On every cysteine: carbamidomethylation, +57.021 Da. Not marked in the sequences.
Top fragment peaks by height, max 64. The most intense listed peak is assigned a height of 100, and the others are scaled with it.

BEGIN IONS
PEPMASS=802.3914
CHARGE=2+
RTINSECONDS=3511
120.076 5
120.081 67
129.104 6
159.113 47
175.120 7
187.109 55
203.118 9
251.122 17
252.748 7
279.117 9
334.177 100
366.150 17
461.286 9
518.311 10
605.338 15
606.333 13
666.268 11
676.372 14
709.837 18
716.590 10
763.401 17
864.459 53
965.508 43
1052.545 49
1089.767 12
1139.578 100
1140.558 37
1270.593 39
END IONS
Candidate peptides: {"SVFMSSTTSASGTGRK": "very high, 99%"}
Modified residues: none
Precursor error: +0.7 ppm
Bond coverage: 11 of 15
From protein: E3 UFM1-protein ligase 1 (UFL1, O94874)
Species: Homo sapiens
Neutral mass: 1602.768 Da
Order taken from the database: S1-V2, T13-K16
Matched peaks: 120.081 imm. F | 129.104 y1-H2O | 159.113 a2 | 187.109 b2 | 251.122 int FM-CO | 279.117 int FM | 334.177 b3 | 366.150 int FMS | 461.286 y4 | 518.311 y5 | 605.338 y6 | 676.372 y7 | 763.401 y8 | 864.459 y9 | 965.508 y10 | 1052.545 y11 | 1139.578 y12 | 1270.593 y13

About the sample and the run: Organism(s): Homo sapiens. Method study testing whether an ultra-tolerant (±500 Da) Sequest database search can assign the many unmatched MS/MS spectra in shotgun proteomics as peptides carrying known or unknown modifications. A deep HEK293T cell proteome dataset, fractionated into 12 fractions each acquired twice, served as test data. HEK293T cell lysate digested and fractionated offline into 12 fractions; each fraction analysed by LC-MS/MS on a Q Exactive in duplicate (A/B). Experimental condition: strain: HEK293T; material: cells; method: Q Exactive, data-dependent MS/MS. Protease used: trypsin. The peptide ions were fragmented by HCD.